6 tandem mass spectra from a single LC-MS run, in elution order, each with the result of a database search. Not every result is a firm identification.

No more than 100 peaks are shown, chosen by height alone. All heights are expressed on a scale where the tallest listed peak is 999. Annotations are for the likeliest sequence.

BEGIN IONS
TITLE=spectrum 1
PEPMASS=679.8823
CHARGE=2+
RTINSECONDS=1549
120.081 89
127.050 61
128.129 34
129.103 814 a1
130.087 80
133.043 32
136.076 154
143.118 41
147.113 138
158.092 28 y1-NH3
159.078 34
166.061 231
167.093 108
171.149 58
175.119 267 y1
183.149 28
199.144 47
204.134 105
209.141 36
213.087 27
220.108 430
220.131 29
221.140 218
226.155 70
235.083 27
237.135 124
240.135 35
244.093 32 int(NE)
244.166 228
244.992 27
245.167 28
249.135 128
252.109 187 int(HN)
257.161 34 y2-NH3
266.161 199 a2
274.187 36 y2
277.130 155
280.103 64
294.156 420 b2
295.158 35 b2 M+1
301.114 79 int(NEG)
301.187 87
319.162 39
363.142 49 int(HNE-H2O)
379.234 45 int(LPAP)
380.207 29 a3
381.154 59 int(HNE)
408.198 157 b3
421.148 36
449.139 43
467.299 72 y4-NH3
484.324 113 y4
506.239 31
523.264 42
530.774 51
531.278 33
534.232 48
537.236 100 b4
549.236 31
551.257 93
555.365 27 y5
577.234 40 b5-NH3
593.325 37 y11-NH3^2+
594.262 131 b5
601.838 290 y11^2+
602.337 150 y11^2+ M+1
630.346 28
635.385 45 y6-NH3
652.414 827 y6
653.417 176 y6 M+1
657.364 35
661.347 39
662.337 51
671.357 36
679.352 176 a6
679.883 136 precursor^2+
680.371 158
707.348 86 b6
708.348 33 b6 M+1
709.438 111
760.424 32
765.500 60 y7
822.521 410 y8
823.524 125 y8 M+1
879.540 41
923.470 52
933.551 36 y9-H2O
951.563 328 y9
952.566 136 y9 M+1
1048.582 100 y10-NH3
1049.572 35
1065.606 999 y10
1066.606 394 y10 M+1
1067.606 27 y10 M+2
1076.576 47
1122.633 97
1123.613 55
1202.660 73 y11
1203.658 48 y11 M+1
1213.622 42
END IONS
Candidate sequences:
1. (cam)-VHNEGLPAPIVR | moderate
2. VH(cam)NEGLPAPIVR | very low

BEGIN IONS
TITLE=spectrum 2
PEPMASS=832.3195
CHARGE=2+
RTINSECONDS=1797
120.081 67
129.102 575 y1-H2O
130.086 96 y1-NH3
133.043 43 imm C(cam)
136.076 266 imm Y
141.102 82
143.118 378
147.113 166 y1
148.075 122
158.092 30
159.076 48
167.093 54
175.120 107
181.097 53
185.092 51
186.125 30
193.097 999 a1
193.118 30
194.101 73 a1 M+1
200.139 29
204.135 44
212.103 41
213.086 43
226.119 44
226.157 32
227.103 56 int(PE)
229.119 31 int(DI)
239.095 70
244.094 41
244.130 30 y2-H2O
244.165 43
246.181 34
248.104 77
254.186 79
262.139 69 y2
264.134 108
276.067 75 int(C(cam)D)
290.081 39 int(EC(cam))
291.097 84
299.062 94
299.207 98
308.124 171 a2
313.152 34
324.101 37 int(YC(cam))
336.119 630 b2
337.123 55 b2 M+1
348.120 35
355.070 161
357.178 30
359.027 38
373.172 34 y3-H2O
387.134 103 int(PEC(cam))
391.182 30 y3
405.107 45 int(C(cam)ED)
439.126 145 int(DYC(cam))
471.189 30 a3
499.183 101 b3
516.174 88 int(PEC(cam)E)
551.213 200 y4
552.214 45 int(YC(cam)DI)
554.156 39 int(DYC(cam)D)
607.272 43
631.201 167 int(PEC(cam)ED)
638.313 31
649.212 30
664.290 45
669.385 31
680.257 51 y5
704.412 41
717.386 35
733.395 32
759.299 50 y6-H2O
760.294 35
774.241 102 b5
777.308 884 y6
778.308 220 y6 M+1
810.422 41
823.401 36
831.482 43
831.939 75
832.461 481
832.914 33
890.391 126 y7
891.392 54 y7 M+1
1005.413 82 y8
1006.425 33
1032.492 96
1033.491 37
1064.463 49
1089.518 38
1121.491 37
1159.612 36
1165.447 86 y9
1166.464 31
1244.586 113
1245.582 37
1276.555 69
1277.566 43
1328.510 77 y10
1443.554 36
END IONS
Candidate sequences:
1. (cam)-YDYC(cam)DIPEC(cam)EDK | moderate
2. YD(cam)YC(cam)DIPEC(cam)EDK | very low

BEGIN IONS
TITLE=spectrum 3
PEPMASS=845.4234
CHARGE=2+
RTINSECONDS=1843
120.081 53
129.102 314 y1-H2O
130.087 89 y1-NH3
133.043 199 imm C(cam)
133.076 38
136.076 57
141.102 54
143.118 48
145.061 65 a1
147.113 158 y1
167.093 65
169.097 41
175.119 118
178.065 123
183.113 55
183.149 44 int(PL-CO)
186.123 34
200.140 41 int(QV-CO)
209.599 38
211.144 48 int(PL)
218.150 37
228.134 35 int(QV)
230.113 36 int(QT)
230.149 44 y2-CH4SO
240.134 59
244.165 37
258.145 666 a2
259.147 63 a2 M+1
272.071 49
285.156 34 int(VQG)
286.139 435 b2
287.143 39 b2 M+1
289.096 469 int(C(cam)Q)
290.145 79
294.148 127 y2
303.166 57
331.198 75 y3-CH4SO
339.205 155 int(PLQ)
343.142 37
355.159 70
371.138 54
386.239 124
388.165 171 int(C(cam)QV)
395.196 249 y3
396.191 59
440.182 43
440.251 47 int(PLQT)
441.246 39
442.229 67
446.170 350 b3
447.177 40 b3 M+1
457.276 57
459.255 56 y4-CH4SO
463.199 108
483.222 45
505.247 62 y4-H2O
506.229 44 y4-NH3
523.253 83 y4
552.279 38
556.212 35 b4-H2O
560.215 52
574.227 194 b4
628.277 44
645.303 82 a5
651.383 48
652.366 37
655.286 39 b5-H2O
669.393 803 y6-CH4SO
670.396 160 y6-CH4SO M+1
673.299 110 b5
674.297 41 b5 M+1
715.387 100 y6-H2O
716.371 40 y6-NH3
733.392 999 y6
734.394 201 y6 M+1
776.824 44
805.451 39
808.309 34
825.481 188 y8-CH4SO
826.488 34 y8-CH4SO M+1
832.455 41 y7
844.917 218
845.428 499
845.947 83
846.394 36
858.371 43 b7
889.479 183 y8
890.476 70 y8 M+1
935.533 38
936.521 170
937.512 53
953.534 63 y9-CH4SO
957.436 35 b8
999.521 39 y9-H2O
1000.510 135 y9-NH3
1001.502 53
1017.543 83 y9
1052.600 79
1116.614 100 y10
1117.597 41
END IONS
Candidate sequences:
1. (cam)-DLC(cam)QVQGVPLQTM(ox)K | low
2. D(cam)LC(cam)QVQGVPLQTM(ox)K | very low

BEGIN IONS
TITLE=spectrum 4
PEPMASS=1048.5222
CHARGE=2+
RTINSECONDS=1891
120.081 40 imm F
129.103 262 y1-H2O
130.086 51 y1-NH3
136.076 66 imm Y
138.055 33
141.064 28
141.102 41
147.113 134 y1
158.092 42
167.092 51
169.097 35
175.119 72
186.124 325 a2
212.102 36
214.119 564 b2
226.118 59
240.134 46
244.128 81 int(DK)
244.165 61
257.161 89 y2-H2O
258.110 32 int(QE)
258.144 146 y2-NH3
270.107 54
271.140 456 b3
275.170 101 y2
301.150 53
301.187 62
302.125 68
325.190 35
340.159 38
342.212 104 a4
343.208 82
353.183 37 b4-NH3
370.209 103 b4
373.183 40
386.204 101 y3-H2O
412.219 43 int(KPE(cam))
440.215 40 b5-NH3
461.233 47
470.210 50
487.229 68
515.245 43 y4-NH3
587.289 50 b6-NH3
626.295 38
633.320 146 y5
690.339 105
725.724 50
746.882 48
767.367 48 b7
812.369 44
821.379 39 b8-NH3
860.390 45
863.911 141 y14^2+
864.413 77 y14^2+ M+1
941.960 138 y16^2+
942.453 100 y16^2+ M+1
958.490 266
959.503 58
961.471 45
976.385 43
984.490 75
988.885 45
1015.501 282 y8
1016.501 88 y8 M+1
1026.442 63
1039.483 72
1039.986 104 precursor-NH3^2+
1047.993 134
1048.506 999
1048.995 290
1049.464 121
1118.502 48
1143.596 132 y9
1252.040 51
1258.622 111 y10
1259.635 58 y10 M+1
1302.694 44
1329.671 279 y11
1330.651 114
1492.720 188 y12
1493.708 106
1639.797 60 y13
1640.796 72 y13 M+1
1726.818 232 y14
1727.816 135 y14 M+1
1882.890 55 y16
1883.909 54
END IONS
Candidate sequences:
1. NVGVSFYADKPE(cam)VTQEQK | low
2. NVGVSFYADKPEVTQE(cam)QK | very low

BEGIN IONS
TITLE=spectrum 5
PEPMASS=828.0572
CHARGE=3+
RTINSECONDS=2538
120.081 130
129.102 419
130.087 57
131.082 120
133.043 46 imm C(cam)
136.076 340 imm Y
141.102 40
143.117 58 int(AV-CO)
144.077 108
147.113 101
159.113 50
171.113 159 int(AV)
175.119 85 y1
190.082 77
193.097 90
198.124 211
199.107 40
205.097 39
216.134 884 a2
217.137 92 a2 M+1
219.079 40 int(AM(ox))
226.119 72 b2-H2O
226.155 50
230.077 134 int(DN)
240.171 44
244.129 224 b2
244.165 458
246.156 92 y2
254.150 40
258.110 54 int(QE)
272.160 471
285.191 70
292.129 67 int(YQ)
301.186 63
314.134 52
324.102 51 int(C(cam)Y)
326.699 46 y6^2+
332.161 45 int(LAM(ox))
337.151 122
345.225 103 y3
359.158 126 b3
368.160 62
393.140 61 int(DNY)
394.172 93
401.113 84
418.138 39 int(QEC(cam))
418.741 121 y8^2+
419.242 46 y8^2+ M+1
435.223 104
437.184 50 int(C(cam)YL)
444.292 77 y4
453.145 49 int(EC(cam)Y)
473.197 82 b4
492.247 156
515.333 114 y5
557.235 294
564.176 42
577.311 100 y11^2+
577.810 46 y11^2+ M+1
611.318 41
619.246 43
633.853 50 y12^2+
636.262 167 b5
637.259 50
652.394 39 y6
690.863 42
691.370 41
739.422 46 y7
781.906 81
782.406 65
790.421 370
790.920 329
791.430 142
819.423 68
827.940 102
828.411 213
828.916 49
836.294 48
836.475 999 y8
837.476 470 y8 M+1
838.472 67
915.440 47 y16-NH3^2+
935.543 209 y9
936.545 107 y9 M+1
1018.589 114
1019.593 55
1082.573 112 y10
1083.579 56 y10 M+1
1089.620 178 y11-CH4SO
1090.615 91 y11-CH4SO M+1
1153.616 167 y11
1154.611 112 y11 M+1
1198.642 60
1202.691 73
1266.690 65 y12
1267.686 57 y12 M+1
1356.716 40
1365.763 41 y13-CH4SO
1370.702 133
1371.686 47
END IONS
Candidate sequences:
1. (cam)-SVDNYQEC(cam)YLAM(ox)VPSHAVVAR | moderate

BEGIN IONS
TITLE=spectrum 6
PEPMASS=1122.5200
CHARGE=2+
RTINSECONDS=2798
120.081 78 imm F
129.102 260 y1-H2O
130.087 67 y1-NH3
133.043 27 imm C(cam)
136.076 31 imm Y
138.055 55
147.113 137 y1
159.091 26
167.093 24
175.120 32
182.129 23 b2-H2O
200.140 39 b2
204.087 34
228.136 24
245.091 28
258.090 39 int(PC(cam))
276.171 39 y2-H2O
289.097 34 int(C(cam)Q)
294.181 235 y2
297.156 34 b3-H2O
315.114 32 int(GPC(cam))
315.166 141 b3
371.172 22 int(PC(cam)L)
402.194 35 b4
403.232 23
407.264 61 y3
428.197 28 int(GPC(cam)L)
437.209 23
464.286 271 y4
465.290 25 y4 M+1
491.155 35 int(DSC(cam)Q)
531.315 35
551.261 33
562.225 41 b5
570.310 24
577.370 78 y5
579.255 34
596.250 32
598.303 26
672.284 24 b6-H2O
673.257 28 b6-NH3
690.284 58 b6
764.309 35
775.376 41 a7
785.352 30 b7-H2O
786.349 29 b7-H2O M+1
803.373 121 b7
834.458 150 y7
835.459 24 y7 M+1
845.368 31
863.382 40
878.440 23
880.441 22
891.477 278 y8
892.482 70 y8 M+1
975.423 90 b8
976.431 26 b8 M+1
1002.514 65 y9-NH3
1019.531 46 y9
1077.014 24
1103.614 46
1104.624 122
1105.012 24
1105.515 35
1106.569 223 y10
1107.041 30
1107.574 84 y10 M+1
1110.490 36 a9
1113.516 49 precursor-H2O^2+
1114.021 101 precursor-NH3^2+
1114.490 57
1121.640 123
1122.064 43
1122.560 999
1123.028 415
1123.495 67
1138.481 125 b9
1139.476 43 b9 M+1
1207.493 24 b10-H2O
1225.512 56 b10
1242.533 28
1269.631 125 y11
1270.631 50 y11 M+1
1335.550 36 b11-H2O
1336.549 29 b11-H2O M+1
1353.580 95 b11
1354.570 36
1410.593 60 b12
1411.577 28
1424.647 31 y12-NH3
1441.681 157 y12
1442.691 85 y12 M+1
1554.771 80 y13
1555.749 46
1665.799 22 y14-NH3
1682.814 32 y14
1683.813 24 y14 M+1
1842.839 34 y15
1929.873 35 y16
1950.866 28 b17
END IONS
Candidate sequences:
1. KADSC(cam)QLD(cam)YSQGPC(cam)LGLFK | high

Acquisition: Digestion of the proteins employed trypsin. Recorded with HCD fragmentation (instrument: Q Exactive HF).